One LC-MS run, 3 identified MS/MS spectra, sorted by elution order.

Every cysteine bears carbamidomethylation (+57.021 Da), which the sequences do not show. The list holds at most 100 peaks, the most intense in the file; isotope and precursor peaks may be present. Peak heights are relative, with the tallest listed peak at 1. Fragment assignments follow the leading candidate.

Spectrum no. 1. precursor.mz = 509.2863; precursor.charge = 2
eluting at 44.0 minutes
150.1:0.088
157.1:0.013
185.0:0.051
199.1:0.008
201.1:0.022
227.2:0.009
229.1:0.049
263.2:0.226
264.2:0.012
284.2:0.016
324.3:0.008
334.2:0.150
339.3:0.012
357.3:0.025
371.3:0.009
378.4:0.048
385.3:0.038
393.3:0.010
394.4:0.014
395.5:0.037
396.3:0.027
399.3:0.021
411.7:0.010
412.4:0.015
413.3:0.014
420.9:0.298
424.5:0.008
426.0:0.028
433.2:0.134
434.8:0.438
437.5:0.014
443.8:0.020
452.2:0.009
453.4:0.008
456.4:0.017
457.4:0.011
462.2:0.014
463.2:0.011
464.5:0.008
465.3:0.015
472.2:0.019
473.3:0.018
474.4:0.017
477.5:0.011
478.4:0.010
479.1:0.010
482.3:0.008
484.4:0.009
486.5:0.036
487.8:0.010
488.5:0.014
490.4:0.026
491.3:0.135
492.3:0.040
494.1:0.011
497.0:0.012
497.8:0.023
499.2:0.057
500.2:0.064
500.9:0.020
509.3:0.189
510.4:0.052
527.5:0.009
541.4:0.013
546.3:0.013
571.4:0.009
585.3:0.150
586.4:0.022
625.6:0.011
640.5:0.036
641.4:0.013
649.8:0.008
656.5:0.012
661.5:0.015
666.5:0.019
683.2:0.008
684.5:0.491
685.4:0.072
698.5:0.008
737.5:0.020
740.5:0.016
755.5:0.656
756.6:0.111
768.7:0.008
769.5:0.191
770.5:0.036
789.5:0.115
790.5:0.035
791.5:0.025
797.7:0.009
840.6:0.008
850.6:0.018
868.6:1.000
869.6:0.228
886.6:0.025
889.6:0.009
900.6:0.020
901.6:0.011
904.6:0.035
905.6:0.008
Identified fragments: 150.1 (y1 +M), 263.2 (y2 +L), 334.2 (y3 +A), 433.2 (y4 +V), 789.5 (y7 +KDI), 904.6 (y8 +D), 229.1 (b2 +LD), 357.3 (b3 +K), 585.3 (b5 +DI), 684.5 (b6 +V), 755.5 (b7 +A), 868.6 (b8 +L), 434.8 (b8^2), 886.6 (y8-H2O), 737.5 (b7-H2O), 201.1 (a2), 586.4 (b5 13C), 685.4 (b6 13C), 756.6 (b7 13C), 790.5 (y7 13C), 869.6 (b8 13C), 905.6 (y8 13C)
Proposed sequence: LDKDIVALM, 99%
Chemical formula: C45H80N10O14S
Mass error: +0.4 ppm
Residues whose order the peaks leave open: D4-I5

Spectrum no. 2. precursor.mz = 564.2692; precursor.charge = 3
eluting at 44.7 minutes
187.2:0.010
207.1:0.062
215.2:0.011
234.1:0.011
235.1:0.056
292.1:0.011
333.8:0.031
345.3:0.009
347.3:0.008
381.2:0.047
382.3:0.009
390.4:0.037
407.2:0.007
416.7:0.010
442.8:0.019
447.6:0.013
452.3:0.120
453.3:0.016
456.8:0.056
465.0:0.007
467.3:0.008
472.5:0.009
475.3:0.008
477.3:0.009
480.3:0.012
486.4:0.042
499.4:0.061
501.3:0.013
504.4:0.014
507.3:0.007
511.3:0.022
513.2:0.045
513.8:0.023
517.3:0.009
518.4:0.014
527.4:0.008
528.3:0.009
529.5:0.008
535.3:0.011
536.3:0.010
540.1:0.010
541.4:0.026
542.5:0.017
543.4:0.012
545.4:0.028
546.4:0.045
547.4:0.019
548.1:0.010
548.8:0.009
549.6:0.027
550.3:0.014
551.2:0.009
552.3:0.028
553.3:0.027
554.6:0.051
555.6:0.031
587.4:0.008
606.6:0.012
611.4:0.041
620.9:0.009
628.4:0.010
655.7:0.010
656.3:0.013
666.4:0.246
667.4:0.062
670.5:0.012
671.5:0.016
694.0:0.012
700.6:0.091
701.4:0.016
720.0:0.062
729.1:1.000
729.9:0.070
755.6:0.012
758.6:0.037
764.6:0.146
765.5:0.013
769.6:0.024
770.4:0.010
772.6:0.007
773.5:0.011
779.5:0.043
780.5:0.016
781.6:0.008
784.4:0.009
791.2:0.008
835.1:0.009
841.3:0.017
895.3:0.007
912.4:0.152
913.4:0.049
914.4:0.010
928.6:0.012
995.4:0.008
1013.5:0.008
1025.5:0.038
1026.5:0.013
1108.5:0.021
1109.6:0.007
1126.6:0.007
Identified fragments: 381.2 (y3 +FSK), 452.3 (y4 +A), 666.4 (y6 +TL), 333.8 (y6^2), 779.5 (y7 +I), 390.4 (y7^2), 700.6 (y13^2), 729.1 (y14^2 +G), 764.6 (y15^2 +A), 235.1 (b2 +YA), 912.4 (b9), 456.8 (b9^2), 1025.5 (b10 +I), 513.2 (b10^2), 720.0 (y14-H2O^2), 1108.5 (b11-H2O), 611.4 (b12-H2O^2), 207.1 (a2), 382.3 (y3 13C), 453.3 (y4 13C), 667.4 (y6 13C), 780.5 (y7 13C), 913.4 (b9 13C), 1026.5 (b10 13C), 1109.6 (b11-H2O 13C)
Proposed sequence: YAGPEDDAAITLAFSK + a sodium ion in place of a proton (+21.982 Da) (site open), 90%

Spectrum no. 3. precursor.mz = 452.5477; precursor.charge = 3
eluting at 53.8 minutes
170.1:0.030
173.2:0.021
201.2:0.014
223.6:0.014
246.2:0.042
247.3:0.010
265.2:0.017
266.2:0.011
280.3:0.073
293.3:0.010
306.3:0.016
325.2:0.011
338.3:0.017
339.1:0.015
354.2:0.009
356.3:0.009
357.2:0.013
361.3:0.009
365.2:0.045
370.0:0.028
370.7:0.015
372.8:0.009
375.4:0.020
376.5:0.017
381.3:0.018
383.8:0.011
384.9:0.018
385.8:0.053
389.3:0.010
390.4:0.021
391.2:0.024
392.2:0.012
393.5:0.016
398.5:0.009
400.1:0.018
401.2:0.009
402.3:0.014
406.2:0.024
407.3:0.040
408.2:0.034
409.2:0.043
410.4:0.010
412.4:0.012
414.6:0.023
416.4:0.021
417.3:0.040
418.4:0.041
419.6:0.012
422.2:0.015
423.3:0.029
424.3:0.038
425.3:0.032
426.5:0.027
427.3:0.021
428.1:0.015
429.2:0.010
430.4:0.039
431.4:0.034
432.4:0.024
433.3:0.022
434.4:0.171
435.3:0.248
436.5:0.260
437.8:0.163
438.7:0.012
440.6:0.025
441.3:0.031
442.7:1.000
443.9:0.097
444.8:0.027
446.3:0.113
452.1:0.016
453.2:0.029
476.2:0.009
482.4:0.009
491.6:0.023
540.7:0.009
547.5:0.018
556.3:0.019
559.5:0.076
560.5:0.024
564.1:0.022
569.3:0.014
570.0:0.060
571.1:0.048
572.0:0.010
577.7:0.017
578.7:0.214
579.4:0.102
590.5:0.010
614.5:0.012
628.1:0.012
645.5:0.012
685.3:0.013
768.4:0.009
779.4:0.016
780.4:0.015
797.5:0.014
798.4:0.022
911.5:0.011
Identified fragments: 246.2 (y2 +VK), 375.4 (y3 +E), 446.3 (y4 +A), 559.5 (y5 +I), 437.8 (y8^2 +DSI), 578.7 (y10^2 +D[Cation:Fe]L), 173.2 (a2), 560.5 (y5 13C)
Proposed sequence: SLDLDSIIAEVK and an iron(III) ion in place of three protons (+52.911 Da), position not fixed by the fragments, 90%

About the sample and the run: Species sampled: Homo sapiens. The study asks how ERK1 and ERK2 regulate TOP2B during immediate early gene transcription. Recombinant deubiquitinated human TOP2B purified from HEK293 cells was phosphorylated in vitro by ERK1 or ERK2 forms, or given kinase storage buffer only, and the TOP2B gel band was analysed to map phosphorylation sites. Sample details: strain: HEK293 (protein source); material: recombinant deubiquitinated TOP2B protein, gel band; method: nano C18 LC-MS/MS, LTQ-Orbitrap Velos Pro, CID top-10. The proteins had been digested by trypsin. Fragmentation was done with CID. Low-resolution MS/MS; allow 0.5 m/z on fragment masses.